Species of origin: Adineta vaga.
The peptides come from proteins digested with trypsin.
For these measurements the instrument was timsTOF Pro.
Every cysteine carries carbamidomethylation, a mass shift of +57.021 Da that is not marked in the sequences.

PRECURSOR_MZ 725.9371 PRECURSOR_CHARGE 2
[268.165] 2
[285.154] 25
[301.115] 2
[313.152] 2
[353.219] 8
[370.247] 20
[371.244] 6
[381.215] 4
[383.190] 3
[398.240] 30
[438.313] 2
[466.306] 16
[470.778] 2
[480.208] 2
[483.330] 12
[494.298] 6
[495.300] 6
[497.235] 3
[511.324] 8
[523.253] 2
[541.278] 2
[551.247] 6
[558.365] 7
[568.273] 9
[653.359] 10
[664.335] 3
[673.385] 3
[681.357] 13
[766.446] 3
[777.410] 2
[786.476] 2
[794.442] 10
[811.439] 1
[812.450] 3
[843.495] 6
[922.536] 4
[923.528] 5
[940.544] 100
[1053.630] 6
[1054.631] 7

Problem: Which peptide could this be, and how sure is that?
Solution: LGNLIPGLDNAILK
Posterior probability: 0.99

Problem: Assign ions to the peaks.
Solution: 268.165 [internal-IPG]; 285.154 [b(3)+]; 301.115 [internal-DNA]; 370.247 [a(4)+]; 381.215 [b(4)-NH3+]; 383.190 [internal-PGLD]; 398.240 [b(4)+]; 470.778 [y(9)++]; 483.330 [a(5)+]; 494.298 [b(5)-NH3+]; 497.235 [internal-PGLDN]; 511.324 [b(5)+]; 558.365 [y(5)+]; 568.273 [internal-PGLDNA]; 673.385 [y(6)+]; 786.476 [y(7)+]; 843.495 [y(8)+]; 922.536 [y(9)-H2O+]; 923.528 [y(9)-NH3+]; 940.544 [y(9)+]; 1053.630 [y(10)+]; 1054.631 [y(10)+ 13C]